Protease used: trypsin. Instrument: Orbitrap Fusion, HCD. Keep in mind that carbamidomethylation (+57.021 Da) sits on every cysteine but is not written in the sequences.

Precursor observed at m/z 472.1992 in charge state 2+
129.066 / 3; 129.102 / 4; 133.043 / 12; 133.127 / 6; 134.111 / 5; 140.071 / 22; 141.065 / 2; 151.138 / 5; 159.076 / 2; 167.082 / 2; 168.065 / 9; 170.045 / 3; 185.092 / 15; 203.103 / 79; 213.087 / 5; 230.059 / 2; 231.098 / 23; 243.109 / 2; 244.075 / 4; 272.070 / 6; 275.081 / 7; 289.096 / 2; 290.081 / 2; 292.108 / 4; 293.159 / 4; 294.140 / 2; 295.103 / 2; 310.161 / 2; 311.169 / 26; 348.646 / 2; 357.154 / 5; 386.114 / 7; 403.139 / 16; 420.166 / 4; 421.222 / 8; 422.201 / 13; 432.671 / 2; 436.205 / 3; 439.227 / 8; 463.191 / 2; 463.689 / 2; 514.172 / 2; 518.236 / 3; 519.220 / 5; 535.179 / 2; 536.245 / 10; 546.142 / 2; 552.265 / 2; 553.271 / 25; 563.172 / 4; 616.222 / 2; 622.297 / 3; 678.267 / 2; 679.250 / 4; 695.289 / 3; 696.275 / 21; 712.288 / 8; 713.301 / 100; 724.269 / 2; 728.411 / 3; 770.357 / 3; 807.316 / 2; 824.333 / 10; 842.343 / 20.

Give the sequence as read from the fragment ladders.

The neutral mass calculated from the precursor m/z 472.1992 and charge 2+ is 942.384 Da.

Starting from water plus a proton (19.018), the y series reads from the C-terminus:
y1 151.138: +132.120 = K(+4.03)
y2 311.169: +160.031 = C(+57.02)
y3 439.227: +128.058 = Q
y4 553.271: +114.044 = N
y5 713.301: +160.030 = C(+57.02)
y6 842.343: +129.042 = E
From: last y ion; to: whole peptide (MH+); difference: 101.05 = T

Answer: the peptide is TECNQCK[Label:2H(4)], with calculated mass 942.384 Da.

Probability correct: 99%
Peak labels: {"immonium C(cam)": 133.043, "y1-H2O": 133.127, "y1-NH3": 134.111, "y1": 151.138, "a2": 203.103, "b2-H2O": 213.087, "b2": 231.098, "internal NQ": 243.109, "internal EC-H2O": 272.070, "internal CN": 275.081, "internal QC": 289.096, "internal EC": 290.081, "y2-H2O": 293.159, "y2-NH3": 294.140, "y2": 311.169, "y5^2+": 357.154, "internal CNQ": 403.139, "y3-NH3": 422.201, "y3": 439.227, "parent-H2O^2+": 463.191, "parent-NH3^2+": 463.689, "y4-NH3": 536.245, "y4": 553.271, "internal CNQC": 563.172, "y5-NH3": 696.275, "y5": 713.301, "y6-H2O": 824.333, "y6": 842.343}